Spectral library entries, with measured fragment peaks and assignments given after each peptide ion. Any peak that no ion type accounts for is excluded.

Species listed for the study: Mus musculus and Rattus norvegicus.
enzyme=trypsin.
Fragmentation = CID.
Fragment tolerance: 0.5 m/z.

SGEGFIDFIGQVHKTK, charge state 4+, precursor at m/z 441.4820
    353.29 23.1 y9+++
    376.28 2.6 y3
    391.56 22.2 y10+++
    399.29 100.0 y7++
    455.84 48.7 y8++
    460.29 16.1 b5-H2O
    461.11 4.1 b5-H2O iso1
    478.17 28.3 b5
    479.17 3.2 b5 iso1
    529.42 64.0 y9++
    573.30 4.4 b6-H2O
    586.94 96.9 y10++
    591.24 7.2 b6
    643.31 2.9 y11++
    706.23 13.7 b7
    707.39 2.6 b7 iso1
    853.35 6.1 b8
    854.45 2.0 b8 iso1
Confidence in the match: 0.99